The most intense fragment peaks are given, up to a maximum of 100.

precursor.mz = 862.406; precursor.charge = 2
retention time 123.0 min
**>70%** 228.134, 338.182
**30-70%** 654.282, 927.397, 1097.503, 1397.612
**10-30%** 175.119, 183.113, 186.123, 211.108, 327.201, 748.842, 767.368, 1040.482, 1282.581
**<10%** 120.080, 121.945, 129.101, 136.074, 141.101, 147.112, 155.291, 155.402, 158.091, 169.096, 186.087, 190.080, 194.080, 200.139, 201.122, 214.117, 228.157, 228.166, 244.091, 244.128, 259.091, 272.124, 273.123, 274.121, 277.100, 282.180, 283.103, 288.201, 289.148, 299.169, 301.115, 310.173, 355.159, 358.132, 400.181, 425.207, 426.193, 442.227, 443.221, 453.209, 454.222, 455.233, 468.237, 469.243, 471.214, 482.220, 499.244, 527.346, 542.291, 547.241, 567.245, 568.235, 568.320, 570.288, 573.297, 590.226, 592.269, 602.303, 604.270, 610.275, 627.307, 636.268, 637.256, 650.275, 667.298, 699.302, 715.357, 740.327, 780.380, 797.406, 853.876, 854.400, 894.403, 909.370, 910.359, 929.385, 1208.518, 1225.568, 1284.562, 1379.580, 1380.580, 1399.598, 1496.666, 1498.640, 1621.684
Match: LNVN(+0.98)GQGIC(+57.02)LSNDYR
Conf.: 99%
Not ruled out: none in contention
Formula: C71H114N22O26S | Theoretical neutral mass: 1722.7995 Da | Share of listed intensity explained: 82% | Order not shown by the fragments: L1-N2
What each peak is:
  136.07 imm. Y
  158.09 y1-NH3
  175.12 y1
  183.11 LS-H2O internal
  186.09 GQ internal
  186.12 NV-CO internal
  200.14 a2
  201.12 LS internal
  211.11 b2-NH3
  214.12 NV internal
  228.13 b2
  272.12 VN(+0.98)G internal
  274.12 IC(+57.02) internal
  299.17 QGI internal
  301.12 N(+0.98)GQ internal
  310.17 b3-NH3
  327.20 b3
  338.18 y2
  358.13 N(+0.98)GQG internal
  400.18 VN(+0.98)GQ internal
  425.21 b4-NH3
  442.23 b4
  453.21 y3
  482.22 b5-NH3
  499.24 b5
  567.25 y4
  604.27 y10-H2O^2
  610.28 b6-NH3
  627.31 b6
  636.27 y5-H2O
  637.26 y5-NH3
  654.28 y5
  667.30 b7-NH3
  699.30 y12^2
  740.33 y13-NH3^2
  748.84 y13^2
  767.37 y6
  780.38 b8-NH3
  797.41 b8
  910.36 y7-NH3
  927.40 y7
  1040.48 y8
  1097.50 y9
  1208.52 y10-NH3
  1225.57 y10
  1282.58 y11
  1379.58 y12-H2O
  1380.58 y12-NH3
  1397.61 y12
  1496.67 y13

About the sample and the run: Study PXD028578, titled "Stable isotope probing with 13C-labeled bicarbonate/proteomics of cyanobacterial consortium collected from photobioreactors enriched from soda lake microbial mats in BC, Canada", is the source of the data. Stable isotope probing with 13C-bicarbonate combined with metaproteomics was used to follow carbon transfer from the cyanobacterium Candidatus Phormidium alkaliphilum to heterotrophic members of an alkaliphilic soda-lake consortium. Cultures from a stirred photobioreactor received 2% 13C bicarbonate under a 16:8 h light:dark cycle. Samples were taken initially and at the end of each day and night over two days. Digestion enzyme: trypsin. Peptides were fragmented with HCD and the spectra were recorded on Q Exactive.